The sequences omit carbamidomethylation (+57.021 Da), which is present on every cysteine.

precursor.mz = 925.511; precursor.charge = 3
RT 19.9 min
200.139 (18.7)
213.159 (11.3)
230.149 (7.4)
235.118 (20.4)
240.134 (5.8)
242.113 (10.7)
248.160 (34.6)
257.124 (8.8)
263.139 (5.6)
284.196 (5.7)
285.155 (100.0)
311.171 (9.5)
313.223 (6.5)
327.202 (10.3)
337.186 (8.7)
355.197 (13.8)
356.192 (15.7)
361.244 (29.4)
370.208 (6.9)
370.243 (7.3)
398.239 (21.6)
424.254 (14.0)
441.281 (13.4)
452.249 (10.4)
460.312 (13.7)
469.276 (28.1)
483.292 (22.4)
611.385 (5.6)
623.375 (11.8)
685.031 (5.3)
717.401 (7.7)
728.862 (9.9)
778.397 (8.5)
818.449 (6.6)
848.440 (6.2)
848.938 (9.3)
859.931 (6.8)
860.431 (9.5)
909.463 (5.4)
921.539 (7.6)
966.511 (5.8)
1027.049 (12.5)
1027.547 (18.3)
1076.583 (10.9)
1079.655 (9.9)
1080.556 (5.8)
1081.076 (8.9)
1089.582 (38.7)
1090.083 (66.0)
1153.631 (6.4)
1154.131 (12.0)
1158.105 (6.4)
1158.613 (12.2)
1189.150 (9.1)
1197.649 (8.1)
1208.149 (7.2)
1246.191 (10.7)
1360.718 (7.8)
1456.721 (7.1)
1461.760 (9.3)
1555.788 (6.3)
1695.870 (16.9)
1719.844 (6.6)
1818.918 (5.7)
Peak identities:
248.160 y2 +TK
361.244 y3 +L
460.312 y4 +V
623.375 y5 +Y
921.539 y8 +AQV
1197.649 y10 +FE
1360.718 y11 +Y
1461.760 y12 +T
1695.870 y14 +PH
848.440 y14 2+
1089.582 y19 2+
1153.631 y20 2+ +K
1189.150 y21 2+ +A
285.155 b3 +GQV
398.239 b4 +L
469.276 b5 +A
1079.655 b11
1027.049 b19 2+
1076.583 b20 2+ +V
1158.105 b21 2+ +Y
230.149 y2-H2O
1081.076 y19-NH3 2+
452.249 b5-NH3
370.243 a4
441.281 a5
200.139 int. AK
213.159 int. VL
235.118 int. PH
242.113 int. PGS
263.139 int. VY
284.196 int. VLA
313.223 int. LAK
355.197 int. PGSI
370.208 int. KPGS
483.292 int. PGSIK
848.938 y14 2+ M+1
1027.547 b19 2+ M+1
1090.083 y19 2+ M+1
1154.131 y20 2+ M+1
1158.613 b21 2+ M+1
Proposed peptide: GQVLAKPGSIKPHTYFEAQVYVLTK
Assignment confidence: very strong
Close rivals: nothing close
PTMs: none | Chemical formula: C130H204N32O35 | Share of listed intensity explained: 78% | Bonds covered: 14 of 24 | Source protein: Elongation factor Tu (tuf, A3DJ00) | Neutral mass: 2773.511 Da | Stretches of unproven order: G1-V3, P7-K11, P12-H13, F16-E17, A18-Q19, T24-K25

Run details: Digested with trypsin. Instrument used: Q Exactive. Fragmentation used: HCD.